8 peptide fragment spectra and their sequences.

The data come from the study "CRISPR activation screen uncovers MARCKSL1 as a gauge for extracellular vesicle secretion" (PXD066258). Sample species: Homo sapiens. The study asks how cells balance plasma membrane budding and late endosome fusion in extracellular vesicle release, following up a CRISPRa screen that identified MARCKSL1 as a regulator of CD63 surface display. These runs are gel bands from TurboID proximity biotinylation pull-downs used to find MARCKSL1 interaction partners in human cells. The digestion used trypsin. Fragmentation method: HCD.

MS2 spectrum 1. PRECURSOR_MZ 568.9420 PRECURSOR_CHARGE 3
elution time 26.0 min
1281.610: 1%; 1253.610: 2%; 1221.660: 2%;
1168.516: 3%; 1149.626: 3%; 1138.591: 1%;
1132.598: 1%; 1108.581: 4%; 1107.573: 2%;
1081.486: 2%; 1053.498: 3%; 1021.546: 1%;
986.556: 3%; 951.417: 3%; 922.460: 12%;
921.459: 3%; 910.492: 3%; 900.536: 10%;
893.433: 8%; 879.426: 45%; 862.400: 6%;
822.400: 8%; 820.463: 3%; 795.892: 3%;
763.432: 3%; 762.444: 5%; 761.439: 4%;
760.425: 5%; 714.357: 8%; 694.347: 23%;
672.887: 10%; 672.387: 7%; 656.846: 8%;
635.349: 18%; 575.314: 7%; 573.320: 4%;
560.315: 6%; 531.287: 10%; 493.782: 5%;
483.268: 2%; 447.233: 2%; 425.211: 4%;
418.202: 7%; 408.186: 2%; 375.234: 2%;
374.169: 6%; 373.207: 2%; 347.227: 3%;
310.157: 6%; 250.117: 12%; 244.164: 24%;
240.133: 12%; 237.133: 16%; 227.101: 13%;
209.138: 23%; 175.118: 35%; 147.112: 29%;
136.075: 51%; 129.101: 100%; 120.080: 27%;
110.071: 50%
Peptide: NYDYYASRVPESIK 99%
Modified residues: none; Elemental formula: C77H113N19O25; Precursor mass error: -6.6 ppm; Share of listed intensity explained: 36%; Bond coverage: 9 of 13; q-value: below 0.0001
Ions assigned:
1281.610: 1% unassigned; 1253.610: 2% unassigned; 1221.660: 2% unassigned;
1168.516: 3% unassigned; 1149.626: 3% y10; 1138.591: 1% unassigned;
1132.598: 1% y10-NH3; 1108.581: 4% unassigned; 1107.573: 2% unassigned;
1081.486: 2% unassigned; 1053.498: 3% unassigned; 1021.546: 1% unassigned;
986.556: 3% y9; 951.417: 3% unassigned; 922.460: 12% unassigned;
921.459: 3% unassigned; 910.492: 3% unassigned; 900.536: 10% unassigned;
893.433: 8% unassigned; 879.426: 45% unassigned; 862.400: 6% unassigned;
822.400: 8% unassigned; 820.463: 3% unassigned; 795.892: 3% y13 2+;
763.432: 3% unassigned; 762.444: 5% unassigned; 761.439: 4% unassigned;
760.425: 5% unassigned; 714.357: 8% y12 2+; 694.347: 23% unassigned;
672.887: 10% unassigned; 672.387: 7% y6; 656.846: 8% y11 2+;
635.349: 18% unassigned; 575.314: 7% y10 2+; 573.320: 4% y5;
560.315: 6% unassigned; 531.287: 10% unassigned; 493.782: 5% y9 2+;
483.268: 2% unassigned; 447.233: 2% unassigned; 425.211: 4% unassigned;
418.202: 7% unassigned; 408.186: 2% unassigned; 375.234: 2% unassigned;
374.169: 6% unassigned; 373.207: 2% unassigned; 347.227: 3% y3;
310.157: 6% unassigned; 250.117: 12% a2; 244.164: 24% unassigned;
240.133: 12% unassigned; 237.133: 16% unassigned; 227.101: 13% unassigned;
209.138: 23% unassigned; 175.118: 35% unassigned; 147.112: 29% y1;
136.075: 51% imm Y; 129.101: 100% y1-H2O; 120.080: 27% unassigned;
110.071: 50% unassigned

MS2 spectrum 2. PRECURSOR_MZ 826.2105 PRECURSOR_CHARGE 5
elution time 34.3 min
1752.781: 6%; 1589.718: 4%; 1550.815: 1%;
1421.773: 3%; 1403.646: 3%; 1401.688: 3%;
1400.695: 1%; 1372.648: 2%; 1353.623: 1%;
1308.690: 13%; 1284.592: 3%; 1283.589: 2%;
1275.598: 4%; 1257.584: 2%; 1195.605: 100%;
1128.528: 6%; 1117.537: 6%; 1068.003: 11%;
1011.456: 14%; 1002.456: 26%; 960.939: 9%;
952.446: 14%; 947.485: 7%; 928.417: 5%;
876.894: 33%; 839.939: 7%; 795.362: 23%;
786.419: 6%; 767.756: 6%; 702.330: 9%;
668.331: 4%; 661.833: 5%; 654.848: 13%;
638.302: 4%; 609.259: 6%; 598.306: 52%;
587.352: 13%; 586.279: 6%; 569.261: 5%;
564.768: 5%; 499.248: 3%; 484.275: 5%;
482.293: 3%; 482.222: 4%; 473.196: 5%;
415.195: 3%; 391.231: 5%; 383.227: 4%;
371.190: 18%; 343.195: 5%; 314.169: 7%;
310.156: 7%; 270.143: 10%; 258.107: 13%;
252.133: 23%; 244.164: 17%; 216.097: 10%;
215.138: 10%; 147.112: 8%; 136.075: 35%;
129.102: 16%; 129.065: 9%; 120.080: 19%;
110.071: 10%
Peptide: SSEHKVMEVTFQGEYPATLVSQGAEIIPSGTEHPVFPK 99%
Modified residues: none; Elemental formula: C185H284N46O59S; Precursor mass error: -4.8 ppm; Share of listed intensity explained: 88%; Bond coverage: 21 of 37; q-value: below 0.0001
Ions assigned:
1752.781: 6% b15; 1589.718: 4% b14; 1550.815: 1% y14;
1421.773: 3% y13; 1403.646: 3% b12; 1401.688: 3% unassigned;
1400.695: 1% unassigned; 1372.648: 2% unassigned; 1353.623: 1% b25 2+;
1308.690: 13% y12; 1284.592: 3% unassigned; 1283.589: 2% unassigned;
1275.598: 4% b11; 1257.584: 2% b11-H2O; 1195.605: 100% y11;
1128.528: 6% b10; 1117.537: 6% b20 2+; 1068.003: 11% b19 2+;
1011.456: 14% b18 2+; 1002.456: 26% b18-H2O 2+; 960.939: 9% b17 2+;
952.446: 14% unassigned; 947.485: 7% y18 2+; 928.417: 5% b8;
876.894: 33% b15 2+; 839.939: 7% y16 2+; 795.362: 23% b14 2+;
786.419: 6% unassigned; 767.756: 6% unassigned; 702.330: 9% b12 2+;
668.331: 4% b6; 661.833: 5% unassigned; 654.848: 13% y12 2+;
638.302: 4% b11 2+; 609.259: 6% internal PSGTEH; 598.306: 52% y11 2+;
587.352: 13% y5; 586.279: 6% unassigned; 569.261: 5% b5;
564.768: 5% b10 2+; 499.248: 3% unassigned; 484.275: 5% unassigned;
482.293: 3% internal PATLV; 482.222: 4% unassigned; 473.196: 5% unassigned;
415.195: 3% unassigned; 391.231: 5% y3; 383.227: 4% internal PATL;
371.190: 18% internal GAEI; 343.195: 5% unassigned; 314.169: 7% internal AEI;
310.156: 7% unassigned; 270.143: 10% internal PAT; 258.107: 13% internal GAE;
252.133: 23% internal PAT-H2O; 244.164: 17% y2; 216.097: 10% internal SQ;
215.138: 10% internal TL; 147.112: 8% y1; 136.075: 35% imm Y;
129.102: 16% y1-H2O; 129.065: 9% internal GA; 120.080: 19% imm F;
110.071: 10% imm H

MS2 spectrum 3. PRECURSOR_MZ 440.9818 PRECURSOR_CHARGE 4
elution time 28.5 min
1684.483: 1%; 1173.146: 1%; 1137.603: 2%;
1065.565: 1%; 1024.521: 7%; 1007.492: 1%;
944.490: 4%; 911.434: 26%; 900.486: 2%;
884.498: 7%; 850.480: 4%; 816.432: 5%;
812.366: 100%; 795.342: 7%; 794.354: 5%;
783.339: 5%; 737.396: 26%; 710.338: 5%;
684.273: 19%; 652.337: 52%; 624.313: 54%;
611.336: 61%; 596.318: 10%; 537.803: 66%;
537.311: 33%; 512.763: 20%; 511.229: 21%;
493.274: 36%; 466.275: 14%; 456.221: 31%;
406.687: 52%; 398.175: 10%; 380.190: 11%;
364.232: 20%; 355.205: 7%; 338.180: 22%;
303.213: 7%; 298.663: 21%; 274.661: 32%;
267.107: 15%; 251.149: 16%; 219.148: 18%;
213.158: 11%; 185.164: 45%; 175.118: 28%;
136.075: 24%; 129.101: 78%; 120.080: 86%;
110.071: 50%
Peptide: LLHEMILVC(+57.02)DAYRK 99%
Modified residues: carbamidomethylation on C9; Elemental formula: C78H129N21O21S2; Precursor mass error: -7.5 ppm; Share of listed intensity explained: 67%; Bond coverage: 10 of 13; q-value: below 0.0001
Ions assigned:
1684.483: 1% unassigned; 1173.146: 1% unassigned; 1137.603: 2% y9;
1065.565: 1% unassigned; 1024.521: 7% y8; 1007.492: 1% y8-NH3;
944.490: 4% unassigned; 911.434: 26% y7; 900.486: 2% unassigned;
884.498: 7% unassigned; 850.480: 4% b7; 816.432: 5% unassigned;
812.366: 100% y6; 795.342: 7% y6-NH3; 794.354: 5% y6-H2O;
783.339: 5% unassigned; 737.396: 26% b6; 710.338: 5% unassigned;
684.273: 19% unassigned; 652.337: 52% y5; 624.313: 54% b5;
611.336: 61% unassigned; 596.318: 10% a5; 537.803: 66% unassigned;
537.311: 33% y4; 512.763: 20% y8 2+; 511.229: 21% internal LHEM;
493.274: 36% b4; 466.275: 14% y3; 456.221: 31% y7 2+;
406.687: 52% y6 2+; 398.175: 10% y6-NH3 2+; 380.190: 11% internal LHE;
364.232: 20% b3; 355.205: 7% unassigned; 338.180: 22% unassigned;
303.213: 7% y2; 298.663: 21% unassigned; 274.661: 32% unassigned;
267.107: 15% internal HE; 251.149: 16% internal LH; 219.148: 18% unassigned;
213.158: 11% internal LV; 185.164: 45% internal LV-CO; 175.118: 28% unassigned;
136.075: 24% imm Y; 129.101: 78% y1-H2O; 120.080: 86% unassigned;
110.071: 50% imm H

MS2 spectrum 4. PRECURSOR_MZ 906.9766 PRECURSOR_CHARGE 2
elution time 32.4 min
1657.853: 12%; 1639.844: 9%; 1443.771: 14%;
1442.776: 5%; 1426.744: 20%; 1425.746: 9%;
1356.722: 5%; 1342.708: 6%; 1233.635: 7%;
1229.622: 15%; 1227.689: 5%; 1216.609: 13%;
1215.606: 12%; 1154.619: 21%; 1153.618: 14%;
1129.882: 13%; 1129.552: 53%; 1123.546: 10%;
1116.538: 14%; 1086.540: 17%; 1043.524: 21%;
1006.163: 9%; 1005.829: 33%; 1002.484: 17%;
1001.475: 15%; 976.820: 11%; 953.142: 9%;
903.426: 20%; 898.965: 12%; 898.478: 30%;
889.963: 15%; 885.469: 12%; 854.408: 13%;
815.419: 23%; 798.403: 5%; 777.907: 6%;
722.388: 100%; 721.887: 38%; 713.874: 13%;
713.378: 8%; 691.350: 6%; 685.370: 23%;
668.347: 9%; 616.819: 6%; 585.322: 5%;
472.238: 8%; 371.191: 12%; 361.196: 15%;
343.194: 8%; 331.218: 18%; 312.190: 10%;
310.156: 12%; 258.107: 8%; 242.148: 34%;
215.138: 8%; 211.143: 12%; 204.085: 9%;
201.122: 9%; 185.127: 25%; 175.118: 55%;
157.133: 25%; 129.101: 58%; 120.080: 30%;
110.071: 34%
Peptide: ALGEPITLFGEGPAERR 90%
Modified residues: none; Elemental formula: C80H129N23O25; Precursor mass error: -7.9 ppm; Share of listed intensity explained: 35%; Bond coverage: 7 of 16; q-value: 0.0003
Ions assigned:
1657.853: 12% unassigned; 1639.844: 9% unassigned; 1443.771: 14% unassigned;
1442.776: 5% y13; 1426.744: 20% unassigned; 1425.746: 9% y13-NH3;
1356.722: 5% unassigned; 1342.708: 6% unassigned; 1233.635: 7% unassigned;
1229.622: 15% unassigned; 1227.689: 5% unassigned; 1216.609: 13% y11-NH3 M+1;
1215.606: 12% y11-NH3; 1154.619: 21% unassigned; 1153.618: 14% unassigned;
1129.882: 13% unassigned; 1129.552: 53% unassigned; 1123.546: 10% unassigned;
1116.538: 14% unassigned; 1086.540: 17% unassigned; 1043.524: 21% unassigned;
1006.163: 9% unassigned; 1005.829: 33% unassigned; 1002.484: 17% y9-NH3 M+1;
1001.475: 15% y9-NH3; 976.820: 11% unassigned; 953.142: 9% unassigned;
903.426: 20% unassigned; 898.965: 12% unassigned; 898.478: 30% unassigned;
889.963: 15% unassigned; 885.469: 12% unassigned; 854.408: 13% y8-NH3;
815.419: 23% unassigned; 798.403: 5% unassigned; 777.907: 6% unassigned;
722.388: 100% unassigned; 721.887: 38% y13 2+; 713.874: 13% y13-NH3 2+ M+1;
713.378: 8% y13-NH3 2+; 691.350: 6% unassigned; 685.370: 23% y6;
668.347: 9% y6-NH3; 616.819: 6% y11 2+; 585.322: 5% unassigned;
472.238: 8% unassigned; 371.191: 12% b4; 361.196: 15% unassigned;
343.194: 8% a4; 331.218: 18% y2; 312.190: 10% internal PIT;
310.156: 12% unassigned; 258.107: 8% unassigned; 242.148: 34% b3;
215.138: 8% unassigned; 211.143: 12% unassigned; 204.085: 9% unassigned;
201.122: 9% unassigned; 185.127: 25% b2; 175.118: 55% y1;
157.133: 25% a2; 129.101: 58% unassigned; 120.080: 30% imm F;
110.071: 34% unassigned

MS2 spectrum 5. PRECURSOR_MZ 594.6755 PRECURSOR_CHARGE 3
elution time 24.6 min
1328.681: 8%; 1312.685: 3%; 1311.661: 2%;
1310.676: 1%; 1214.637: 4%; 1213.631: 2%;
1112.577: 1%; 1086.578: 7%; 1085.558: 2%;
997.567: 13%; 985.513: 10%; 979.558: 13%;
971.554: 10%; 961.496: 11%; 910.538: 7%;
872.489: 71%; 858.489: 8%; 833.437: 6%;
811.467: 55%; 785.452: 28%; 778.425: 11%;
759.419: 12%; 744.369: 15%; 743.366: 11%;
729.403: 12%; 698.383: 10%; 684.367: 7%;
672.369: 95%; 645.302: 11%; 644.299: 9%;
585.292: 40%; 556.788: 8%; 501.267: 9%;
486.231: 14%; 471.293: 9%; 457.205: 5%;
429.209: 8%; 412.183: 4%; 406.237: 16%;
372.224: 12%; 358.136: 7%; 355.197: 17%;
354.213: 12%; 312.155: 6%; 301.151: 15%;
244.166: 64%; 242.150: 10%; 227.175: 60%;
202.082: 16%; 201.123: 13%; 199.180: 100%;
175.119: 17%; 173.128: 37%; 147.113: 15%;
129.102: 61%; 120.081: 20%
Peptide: LLVKNQDVSISNVQPK 99%
Modified residues: none; Elemental formula: C78H136N22O25; Precursor mass error: -0.0 ppm; Share of listed intensity explained: 77%; Bond coverage: 12 of 15; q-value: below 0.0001
Ions assigned:
1328.681: 8% y12; 1312.685: 3% unassigned; 1311.661: 2% y12-NH3;
1310.676: 1% y12-H2O; 1214.637: 4% y11; 1213.631: 2% unassigned;
1112.577: 1% unassigned; 1086.578: 7% y10; 1085.558: 2% unassigned;
997.567: 13% b9; 985.513: 10% unassigned; 979.558: 13% b9-H2O;
971.554: 10% y9; 961.496: 11% unassigned; 910.538: 7% b8;
872.489: 71% y8; 858.489: 8% unassigned; 833.437: 6% unassigned;
811.467: 55% b7; 785.452: 28% y7; 778.425: 11% y14 2+;
759.419: 12% unassigned; 744.369: 15% unassigned; 743.366: 11% unassigned;
729.403: 12% unassigned; 698.383: 10% unassigned; 684.367: 7% unassigned;
672.369: 95% y6; 645.302: 11% unassigned; 644.299: 9% unassigned;
585.292: 40% unassigned; 556.788: 8% unassigned; 501.267: 9% unassigned;
486.231: 14% internal KNQD; 471.293: 9% y4; 457.205: 5% internal NQDV;
429.209: 8% internal SNVQ; 412.183: 4% unassigned; 406.237: 16% b7 2+;
372.224: 12% y3; 358.136: 7% internal NQD; 355.197: 17% y3-NH3;
354.213: 12% y3-H2O; 312.155: 6% unassigned; 301.151: 15% internal SNV;
244.166: 64% y2; 242.150: 10% unassigned; 227.175: 60% b2;
202.082: 16% internal SN; 201.123: 13% internal SI; 199.180: 100% a2;
175.119: 17% unassigned; 173.128: 37% internal SI-CO; 147.113: 15% y1;
129.102: 61% y1-H2O; 120.081: 20% unassigned

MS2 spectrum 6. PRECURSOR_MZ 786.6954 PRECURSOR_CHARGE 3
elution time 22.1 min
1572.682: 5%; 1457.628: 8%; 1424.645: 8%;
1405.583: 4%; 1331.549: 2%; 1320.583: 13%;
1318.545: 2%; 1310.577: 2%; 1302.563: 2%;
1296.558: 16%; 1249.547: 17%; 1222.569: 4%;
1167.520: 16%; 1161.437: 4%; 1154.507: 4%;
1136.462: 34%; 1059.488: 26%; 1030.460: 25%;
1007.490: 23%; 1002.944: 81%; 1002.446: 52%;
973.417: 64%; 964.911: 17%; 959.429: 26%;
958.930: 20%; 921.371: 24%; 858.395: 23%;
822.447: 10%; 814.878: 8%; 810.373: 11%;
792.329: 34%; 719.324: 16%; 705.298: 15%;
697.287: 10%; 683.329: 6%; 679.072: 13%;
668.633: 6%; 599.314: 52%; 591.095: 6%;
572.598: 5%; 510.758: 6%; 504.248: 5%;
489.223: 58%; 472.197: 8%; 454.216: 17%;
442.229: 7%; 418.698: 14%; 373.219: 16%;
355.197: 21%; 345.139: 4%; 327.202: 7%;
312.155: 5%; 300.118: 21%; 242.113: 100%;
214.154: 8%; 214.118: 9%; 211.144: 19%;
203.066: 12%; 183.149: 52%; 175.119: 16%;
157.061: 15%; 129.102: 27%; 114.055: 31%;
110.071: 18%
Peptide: (+42.01)-AQISSNSGFKEC(+57.02)PSSHPEPTR 99%
Modified residues: acetylation on the N-terminus and carbamidomethylation on C12; Elemental formula: C98H152N30O36S; Precursor mass error: -2.6 ppm; Share of listed intensity explained: 46%; Bond coverage: 13 of 20; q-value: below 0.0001
Ions assigned:
1572.682: 5% unassigned; 1457.628: 8% unassigned; 1424.645: 8% y12;
1405.583: 4% unassigned; 1331.549: 2% unassigned; 1320.583: 13% unassigned;
1318.545: 2% unassigned; 1310.577: 2% unassigned; 1302.563: 2% unassigned;
1296.558: 16% y11; 1249.547: 17% unassigned; 1222.569: 4% unassigned;
1167.520: 16% y10; 1161.437: 4% unassigned; 1154.507: 4% unassigned;
1136.462: 34% unassigned; 1059.488: 26% unassigned; 1030.460: 25% unassigned;
1007.490: 23% y9; 1002.944: 81% y18 2+ M+1; 1002.446: 52% y18 2+;
973.417: 64% unassigned; 964.911: 17% unassigned; 959.429: 26% y17 2+ M+1;
958.930: 20% y17 2+; 921.371: 24% unassigned; 858.395: 23% y15 2+;
822.447: 10% unassigned; 814.878: 8% y14 2+; 810.373: 11% unassigned;
792.329: 34% unassigned; 719.324: 16% unassigned; 705.298: 15% unassigned;
697.287: 10% unassigned; 683.329: 6% unassigned; 679.072: 13% unassigned;
668.633: 6% y18 3+; 599.314: 52% y5; 591.095: 6% unassigned;
572.598: 5% unassigned; 510.758: 6% unassigned; 504.248: 5% y9 2+;
489.223: 58% unassigned; 472.197: 8% unassigned; 454.216: 17% unassigned;
442.229: 7% b4; 418.698: 14% unassigned; 373.219: 16% y3;
355.197: 21% b3; 345.139: 4% unassigned; 327.202: 7% a3;
312.155: 5% unassigned; 300.118: 21% unassigned; 242.113: 100% b2;
214.154: 8% unassigned; 214.118: 9% a2; 211.144: 19% unassigned;
203.066: 12% unassigned; 183.149: 52% unassigned; 175.119: 16% y1;
157.061: 15% unassigned; 129.102: 27% unassigned; 114.055: 31% b1;
110.071: 18% imm H

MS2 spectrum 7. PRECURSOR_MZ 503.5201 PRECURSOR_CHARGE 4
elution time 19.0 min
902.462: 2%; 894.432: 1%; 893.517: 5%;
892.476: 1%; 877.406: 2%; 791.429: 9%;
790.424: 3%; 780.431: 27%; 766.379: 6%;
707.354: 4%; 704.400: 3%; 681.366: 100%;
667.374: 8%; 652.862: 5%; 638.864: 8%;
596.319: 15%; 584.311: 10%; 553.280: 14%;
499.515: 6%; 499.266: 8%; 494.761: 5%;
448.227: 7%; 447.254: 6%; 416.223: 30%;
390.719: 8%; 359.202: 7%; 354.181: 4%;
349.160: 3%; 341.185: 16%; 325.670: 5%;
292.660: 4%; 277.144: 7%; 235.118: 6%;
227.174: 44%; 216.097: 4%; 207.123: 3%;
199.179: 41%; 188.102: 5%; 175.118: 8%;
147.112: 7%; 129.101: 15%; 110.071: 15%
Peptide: RLFSHPREPALGPHGPSR 90%
Modified residues: none; Elemental formula: C89H139N31O23; Precursor mass error: -7.3 ppm; Share of listed intensity explained: 49%; Bond coverage: 7 of 17; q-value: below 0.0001
Ions assigned:
902.462: 2% unassigned; 894.432: 1% unassigned; 893.517: 5% unassigned;
892.476: 1% unassigned; 877.406: 2% unassigned; 791.429: 9% unassigned;
790.424: 3% unassigned; 780.431: 27% unassigned; 766.379: 6% unassigned;
707.354: 4% y7; 704.400: 3% unassigned; 681.366: 100% b12 2+;
667.374: 8% unassigned; 652.862: 5% b11 2+; 638.864: 8% unassigned;
596.319: 15% b10 2+; 584.311: 10% unassigned; 553.280: 14% y5;
499.515: 6% parent-NH3 4+ M+1; 499.266: 8% parent-NH3 4+; 494.761: 5% unassigned;
448.227: 7% unassigned; 447.254: 6% unassigned; 416.223: 30% y4;
390.719: 8% unassigned; 359.202: 7% y3; 354.181: 4% y7 2+;
349.160: 3% internal GPHG; 341.185: 16% unassigned; 325.670: 5% y6 2+;
292.660: 4% unassigned; 277.144: 7% y5 2+; 235.118: 6% internal HP;
227.174: 44% unassigned; 216.097: 4% unassigned; 207.123: 3% internal HP-CO;
199.179: 41% unassigned; 188.102: 5% unassigned; 175.118: 8% y1;
147.112: 7% unassigned; 129.101: 15% unassigned; 110.071: 15% imm H

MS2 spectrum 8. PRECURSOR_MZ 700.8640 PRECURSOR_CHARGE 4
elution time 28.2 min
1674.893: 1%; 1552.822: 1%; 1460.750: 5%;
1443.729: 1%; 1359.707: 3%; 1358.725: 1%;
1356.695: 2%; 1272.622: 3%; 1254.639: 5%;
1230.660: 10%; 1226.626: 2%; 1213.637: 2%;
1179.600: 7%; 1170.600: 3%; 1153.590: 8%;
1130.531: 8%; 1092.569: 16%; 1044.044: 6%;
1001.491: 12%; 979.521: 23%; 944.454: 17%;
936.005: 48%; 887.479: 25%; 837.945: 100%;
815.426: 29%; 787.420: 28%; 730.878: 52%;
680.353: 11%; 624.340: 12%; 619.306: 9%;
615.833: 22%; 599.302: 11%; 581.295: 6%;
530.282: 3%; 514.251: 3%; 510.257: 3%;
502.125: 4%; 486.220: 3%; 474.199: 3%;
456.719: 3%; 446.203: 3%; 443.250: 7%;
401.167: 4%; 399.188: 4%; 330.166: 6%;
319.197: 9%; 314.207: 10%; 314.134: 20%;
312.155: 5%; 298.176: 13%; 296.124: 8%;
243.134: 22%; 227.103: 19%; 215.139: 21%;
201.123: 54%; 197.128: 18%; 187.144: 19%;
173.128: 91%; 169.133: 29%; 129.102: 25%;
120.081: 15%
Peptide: TVIESSPESPVTITEPYRTLSGHTAK 99%
Modified residues: none; Elemental formula: C122H198N32O43; Precursor mass error: -0.8 ppm; Share of listed intensity explained: 85%; Bond coverage: 15 of 25; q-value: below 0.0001
Ions assigned:
1674.893: 1% y15; 1552.822: 1% unassigned; 1460.750: 5% y13;
1443.729: 1% y13-NH3; 1359.707: 3% y12; 1358.725: 1% unassigned;
1356.695: 2% unassigned; 1272.622: 3% unassigned; 1254.639: 5% unassigned;
1230.660: 10% y11; 1226.626: 2% unassigned; 1213.637: 2% y11-NH3;
1179.600: 7% y22 2+; 1170.600: 3% y22-H2O 2+; 1153.590: 8% unassigned;
1130.531: 8% unassigned; 1092.569: 16% y20 2+; 1044.044: 6% y19 2+;
1001.491: 12% unassigned; 979.521: 23% y18 2+; 944.454: 17% unassigned;
936.005: 48% y17 2+; 887.479: 25% y16 2+; 837.945: 100% y15 2+;
815.426: 29% unassigned; 787.420: 28% y14 2+; 730.878: 52% y13 2+;
680.353: 11% y12 2+; 624.340: 12% y17 3+; 619.306: 9% unassigned;
615.833: 22% y11 2+; 599.302: 11% b6-H2O; 581.295: 6% unassigned;
530.282: 3% b5; 514.251: 3% unassigned; 510.257: 3% internal PESPV;
502.125: 4% unassigned; 486.220: 3% unassigned; 474.199: 3% unassigned;
456.719: 3% unassigned; 446.203: 3% unassigned; 443.250: 7% b4;
401.167: 4% internal ESSP; 399.188: 4% unassigned; 330.166: 6% internal IES;
319.197: 9% y3; 314.207: 10% b3; 314.134: 20% internal SPE;
312.155: 5% internal IES-H2O; 298.176: 13% internal PVT; 296.124: 8% internal SPE-H2O;
243.134: 22% internal IE; 227.103: 19% internal PE; 215.139: 21% internal TI;
201.123: 54% b2; 197.128: 18% internal PV; 187.144: 19% internal TI-CO;
173.128: 91% a2; 169.133: 29% internal PV-CO; 129.102: 25% y1-H2O;
120.081: 15% unassigned